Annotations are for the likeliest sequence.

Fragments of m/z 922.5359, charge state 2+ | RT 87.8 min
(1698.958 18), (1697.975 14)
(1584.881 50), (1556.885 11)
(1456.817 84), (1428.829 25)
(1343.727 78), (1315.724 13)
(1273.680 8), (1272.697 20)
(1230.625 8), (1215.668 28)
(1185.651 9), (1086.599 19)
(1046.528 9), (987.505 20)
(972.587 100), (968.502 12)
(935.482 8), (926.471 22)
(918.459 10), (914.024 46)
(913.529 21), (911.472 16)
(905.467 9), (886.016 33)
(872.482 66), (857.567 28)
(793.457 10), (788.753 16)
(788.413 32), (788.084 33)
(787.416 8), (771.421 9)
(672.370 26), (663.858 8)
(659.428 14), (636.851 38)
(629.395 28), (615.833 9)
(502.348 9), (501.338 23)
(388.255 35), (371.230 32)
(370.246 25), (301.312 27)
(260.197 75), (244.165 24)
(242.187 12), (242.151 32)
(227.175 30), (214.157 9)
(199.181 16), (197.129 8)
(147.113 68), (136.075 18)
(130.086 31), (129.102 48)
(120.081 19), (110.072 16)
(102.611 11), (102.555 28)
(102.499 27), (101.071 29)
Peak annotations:
b8: 972.587
b13: 1456.817
b12: 1343.727
y2: 260.197
y1: 147.113
y8: 872.482
b14: 1584.881
y1-18: 129.102
p-17^2: 914.024
b11^2: 636.851
y3: 388.255
int. LQ: 242.151
y3-17: 371.230
y1-17: 130.086
b2: 227.175
immonium Q: 101.071
y6: 629.395
b7: 857.567
b10: 1215.668
b12^2: 672.370
y3-18: 370.246
a13: 1428.829
y4: 501.338
p-18^2: 913.529
b11: 1272.697
y9: 987.505
y10: 1086.599
immonium Y: 136.075
a2: 199.181
b5: 659.428
b15: 1697.975
y2-18: 242.187
a14: 1556.885
y11: 1185.651
int. LQ-28: 214.157
b12-17^2: 663.858
ID: LLLYRVVDNEGALQLK
Posterior probability: 99%
PTMs: none
Monoisotopic mass: 1843.0567 Da
Matched intensity: 73%
From protein: WD repeat-containing protein 13 (Wdr13, Q91V09)
Taxon: Mus musculus
Order not fixed by the main ion series: L3-R5, N9-E10

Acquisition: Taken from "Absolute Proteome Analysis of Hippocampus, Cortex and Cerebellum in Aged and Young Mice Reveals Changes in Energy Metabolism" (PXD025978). Sample from Mus musculus. Experimental condition: strain: C57BL/10J; extract: SDS lysate, MED FASP LysC and trypsin digest. Peptides were generated by digestion with trypsin. Data were collected with HCD fragmentation on Q Exactive HF.